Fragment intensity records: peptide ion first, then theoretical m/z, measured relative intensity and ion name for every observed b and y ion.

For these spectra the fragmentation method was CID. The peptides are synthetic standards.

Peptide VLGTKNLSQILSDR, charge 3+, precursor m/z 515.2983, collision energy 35
• (175.119 1) [y1+]
• (213.160 13) [b2+]
• (290.146 3) [y2+]
• (302.177 4) [y5++]
• (366.206 5) [y6++]
• (371.229 1) [b4+]
• (377.178 28) [y3+]
• (407.245 5) [b8++]
• (409.722 2) [y7++]
• (471.274 16) [b9++]
• (490.262 45) [y4+]
• (527.816 26) [b10++]
• (584.358 13) [b11++]
• (587.333 2) [y10++]
• (603.346 23) [y5+]
• (627.874 4) [b12++]
• (637.857 3) [y11++]
• (666.367 100) [y12++]
• (722.910 10) [y13++]
• (726.451 3) [b7+]
• (731.405 8) [y6+]
• (813.483 5) [b8+]
• (941.541 9) [b9+]
• (1054.625 2) [b10+]

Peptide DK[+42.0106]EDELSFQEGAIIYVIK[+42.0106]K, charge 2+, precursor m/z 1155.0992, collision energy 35
• (415.182 6) [b3+]
• (430.302 20) [y3+]
• (523.834 4) [y9++]
• (529.371 33) [y4+]
• (530.209 16) [b4+]
• (567.751 5) [b9++]
• (588.355 4) [y10++]
• (659.252 7) [b5+]
• (692.434 52) [y5+]
• (696.302 7) [b12++]
• (769.435 10) [y13++]
• (772.336 28) [b6+]
• (805.518 70) [y6+]
• (809.386 6) [b14++]
• (825.977 4) [y14++]
• (859.368 22) [b7+]
• (890.498 7) [y15++]
• (890.917 5) [b15++]
• (918.602 55) [y7+]
• (940.452 5) [b16++]
• (948.012 4) [y16++]
• (989.639 32) [y8+]
• (1006.436 30) [b8+]
• (1012.533 19) [y17++]
• (1046.661 79) [y9+]
• (1082.046 31) [b18++]
• (1097.586 7) [y18++]
• (1134.495 36) [b9+]
• (1175.703 47) [y10+]
• (1263.538 39) [b10+]
• (1303.762 51) [y11+]
• (1320.559 9) [b11+]
• (1391.596 41) [b12+]
• (1450.830 53) [y12+]
• (1504.680 42) [b13+]
• (1537.862 100) [y13+]
• (1617.764 45) [b14+]
• (1650.947 21) [y14+]
• (1779.989 5) [y15+]
• (1780.828 33) [b15+]
• (1879.896 18) [b16+]
• (1895.016 9) [y16+]
• (1992.980 28) [b17+]

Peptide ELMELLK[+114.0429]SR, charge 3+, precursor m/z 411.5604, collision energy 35
• (131.579 2) [y2++]
• (175.119 12) [y1+]
• (243.134 7) [b2+]
• (252.648 100) [y3++]
• (262.151 28) [y2+]
• (309.190 51) [y4++]
• (365.732 51) [y5++]
• (374.174 5) [b3+]
• (430.253 26) [y6++]
• (486.265 6) [b7++]
• (495.774 18) [y7++]
• (503.217 3) [b4+]
• (504.289 3) [y3+]
• (529.781 2) [b8++]
• (616.301 3) [b5+]
• (617.373 1) [y4+]
• (729.385 2) [b6+]

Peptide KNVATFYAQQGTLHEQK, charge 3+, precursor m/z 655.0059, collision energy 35
• (243.145 2) [b2+]
• (257.653 5) [b5++]
• (275.171 4) [y2+]
• (327.682 1) [y5++]
• (342.214 10) [b3+]
• (378.206 1) [y6++]
• (404.214 6) [y3+]
• (406.717 4) [y7++]
• (413.251 9) [b4+]
• (448.237 4) [b8++]
• (470.746 2) [y8++]
• (512.267 2) [b9++]
• (514.298 3) [b5+]
• (534.775 4) [y9++]
• (541.273 13) [y4+]
• (570.294 7) [y10++]
• (576.296 3) [b10++]
• (604.807 8) [b11++]
• (661.367 6) [b6+]
• (725.360 8) [y12++]
• (755.405 6) [y6+]
• (775.884 26) [y13++]
• (780.402 6) [b14++]
• (811.402 100) [y14++]
• (812.426 27) [y7+]
• (824.430 15) [b7+]
• (844.923 14) [b15++]
• (860.936 13) [y15++]
• (895.467 10) [b8+]
• (908.952 7) [b16++]
• (917.958 3) [y16++]
• (940.485 7) [y8+]
• (1023.526 3) [b9+]
• (1068.543 2) [y9+]
• (1139.580 2) [y10+]

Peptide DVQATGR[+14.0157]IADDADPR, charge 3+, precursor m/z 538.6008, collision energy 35
• (175.119 2) [y1+]
• (215.103 11) [b2+]
• (272.172 100) [y2+]
• (343.161 15) [b3+]
• (344.648 2) [y6++]
• (371.696 10) [b7++]
• (380.167 2) [y7++]
• (387.199 7) [y3+]
• (414.198 19) [b4+]
• (428.238 18) [b8++]
• (436.709 1) [y8++]
• (458.236 7) [y4+]
• (463.756 48) [b9++]
• (515.246 15) [b5+]
• (521.767 18) [y9++]
• (550.278 27) [y10++]
• (572.267 1) [b6+]
• (573.263 9) [y5+]
• (578.783 16) [b11++]
• (600.802 35) [y11++]
• (614.302 23) [b12++]
• (636.321 75) [y12++]
• (671.815 57) [b13++]
• (688.290 35) [y6+]
• (700.350 90) [y13++]
• (742.384 5) [b7+]
• (759.327 13) [y7+]
• (855.468 7) [b8+]
• (872.411 2) [y8+]
• (926.505 8) [b9+]
• (1041.532 2) [b10+]

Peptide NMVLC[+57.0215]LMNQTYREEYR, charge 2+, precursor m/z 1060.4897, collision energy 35
• (338.182 30) [y2+]
• (345.159 8) [b3+]
• (458.243 1) [b4+]
• (467.225 8) [y3+]
• (572.773 2) [y8++]
• (596.267 11) [y4+]
• (618.274 3) [b5+]
• (629.794 3) [y9++]
• (695.314 3) [y10++]
• (731.358 5) [b6+]
• (752.369 8) [y5+]
• (827.381 3) [b13++]
• (831.872 6) [y12++]
• (862.398 4) [b7+]
• (888.414 5) [y13++]
• (891.902 1) [b14++]
• (915.432 6) [y6+]
• (937.948 11) [y14++]
• (973.434 3) [b15++]
• (976.441 2) [b8+]
• (1003.468 5) [y15++]
• (1016.480 29) [y7+]
• (1104.500 3) [b9+]
• (1144.538 4) [y8+]
• (1205.548 3) [b10+]
• (1258.581 5) [y9+]
• (1389.622 4) [y10+]
• (1502.706 2) [y11+]
• (1524.712 11) [b12+]
• (1653.755 22) [b13+]
• (1662.736 2) [y12+]
• (1775.820 3) [y13+]
• (1782.797 100) [b14+]
• (1945.860 16) [b15+]

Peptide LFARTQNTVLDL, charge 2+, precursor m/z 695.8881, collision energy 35
• (247.129 6) [y2+]
• (261.160 2) [b2+]
• (359.206 2) [b6++]
• (360.213 9) [y3+]
• (416.227 1) [b7++]
• (459.281 3) [y4+]
• (466.751 5) [b8++]
• (488.298 4) [b4+]
• (516.285 20) [b9++]
• (530.293 3) [y9++]
• (560.329 5) [y5+]
• (565.812 12) [y10++]
• (572.827 24) [b10++]
• (589.346 5) [b5+]
• (630.341 100) [b11++]
• (639.346 9) [y11++]
• (674.372 16) [y6+]
• (717.404 8) [b6+]
• (802.430 3) [y7+]
• (831.447 8) [b7+]
• (903.478 4) [y8+]
• (932.495 11) [b8+]
• (1031.563 45) [b9+]
• (1059.579 1) [y9+]
• (1130.616 6) [y10+]
• (1144.647 13) [b10+]

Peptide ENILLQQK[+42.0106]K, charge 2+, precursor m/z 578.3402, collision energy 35
• (244.093 10) [b2+]
• (287.171 2) [y4++]
• (317.218 23) [y2+]
• (357.177 19) [b3+]
• (400.255 7) [y6++]
• (445.277 46) [y3+]
• (456.797 9) [y7++]
• (470.261 23) [b4+]
• (505.287 4) [b8++]
• (513.819 5) [y8++]
• (573.336 5) [y4+]
• (583.345 2) [b5+]
• (686.420 100) [y5+]
• (711.404 9) [b6+]
• (799.504 59) [y6+]
• (839.462 7) [b7+]
• (912.588 15) [y7+]
• (1009.568 25) [b8+]
• (1026.631 2) [y8+]